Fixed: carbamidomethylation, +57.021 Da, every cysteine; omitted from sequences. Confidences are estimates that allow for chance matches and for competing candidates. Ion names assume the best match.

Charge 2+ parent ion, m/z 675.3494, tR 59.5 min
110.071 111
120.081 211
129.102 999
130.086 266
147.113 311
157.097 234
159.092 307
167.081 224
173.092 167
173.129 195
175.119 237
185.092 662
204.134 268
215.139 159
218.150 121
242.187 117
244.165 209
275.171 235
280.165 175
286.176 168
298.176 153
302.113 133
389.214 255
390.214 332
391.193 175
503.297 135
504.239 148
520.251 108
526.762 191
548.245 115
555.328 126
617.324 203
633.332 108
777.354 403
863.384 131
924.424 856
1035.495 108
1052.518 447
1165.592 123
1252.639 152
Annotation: 147.113 y_1, 218.150 y_2, 275.171 y_3, 389.214 y_4, 504.239 y_5, 617.324 y_6, 777.354 y_7, 924.424 y_8, 1052.518 y_9, 526.762 y_9(2+), 1165.592 y_10, 1252.639 y_11, 185.092 b_2, 298.176 b_3, 129.102 y_1-18, 130.086 y_1-17, 1035.495 y_9-17, 167.081 b_2-18, 280.165 b_3-18, 555.328 b_5-18, 157.097 a_2, 242.187 int(IK), 120.081 imm. F
Ranked matches:
1) PSIKFCLDNGAK (0.99)
PTMs: only the fixed ones | Error: +2.5 ppm | Bonds covered: 11 of 11 | Protein: Phosphoglycerate kinase 1 (PGK1, P00558)

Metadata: The sample derives from Homo sapiens. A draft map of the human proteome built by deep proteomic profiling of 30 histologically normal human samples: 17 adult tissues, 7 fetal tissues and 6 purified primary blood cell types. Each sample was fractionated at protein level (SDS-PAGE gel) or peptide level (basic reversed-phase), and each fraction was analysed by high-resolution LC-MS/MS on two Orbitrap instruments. Sample conditions: clinical group: histologically normal; time: adult; material: gallbladder; extract: basic reversed-phase peptide fractionation; method: basic reversed-phase fractionation, LTQ Orbitrap Elite; fraction: 18. The technique used to fragment the peptides was HCD.